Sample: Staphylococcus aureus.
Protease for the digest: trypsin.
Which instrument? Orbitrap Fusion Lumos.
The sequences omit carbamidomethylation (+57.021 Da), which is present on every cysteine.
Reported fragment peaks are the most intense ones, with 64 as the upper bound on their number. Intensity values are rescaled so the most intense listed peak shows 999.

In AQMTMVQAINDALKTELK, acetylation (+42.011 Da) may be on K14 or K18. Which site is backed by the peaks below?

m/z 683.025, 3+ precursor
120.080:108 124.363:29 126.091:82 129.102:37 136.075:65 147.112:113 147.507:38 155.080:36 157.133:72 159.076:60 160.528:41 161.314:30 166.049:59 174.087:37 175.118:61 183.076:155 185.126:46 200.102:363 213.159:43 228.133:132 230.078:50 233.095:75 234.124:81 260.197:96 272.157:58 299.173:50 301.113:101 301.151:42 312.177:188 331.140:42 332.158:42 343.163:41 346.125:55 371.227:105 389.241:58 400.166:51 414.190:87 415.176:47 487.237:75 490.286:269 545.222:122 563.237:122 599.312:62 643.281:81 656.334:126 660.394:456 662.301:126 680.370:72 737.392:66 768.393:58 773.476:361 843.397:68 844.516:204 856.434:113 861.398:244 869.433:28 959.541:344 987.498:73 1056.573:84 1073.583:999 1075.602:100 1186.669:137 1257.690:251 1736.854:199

With the modification on K14 there is a fit to y1+ at 147.112, y2+ at 260.197 and y4+ at 490.286; with it on K18 there is not. Site = K14; peptide = AQMTMVQAINDALK(+42.01)TELK.

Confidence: probable, 90%
Peak labels:
- 126.091: immonium K(ac)-NH3
- 129.102: y1-H2O+
- 147.112: y1+
- 157.133: internal AI-CO
- 183.076: b2-NH3+
- 185.126: internal AI
- 200.102: b2+
- 228.133: internal VQ
- 230.078: internal ND
- 233.095: internal MT
- 260.197: y2+
- 299.173: internal VQA
- 301.113: internal NDA
- 331.140: b3+
- 343.163: internal IND
- 371.227: y3-H2O+
- 389.241: y3+
- 490.286: y4+
- 545.222: b5-H2O+
- 563.237: b5+
- 660.394: y5+
- 662.301: b6+
- 773.476: y6+
- 843.397: b8-H2O+
- 844.516: y7+
- 861.398: b8+
- 959.541: y8+
- 1056.573: y9-NH3+
- 1073.583: y9+
- 1186.669: y10+
- 1257.690: y11+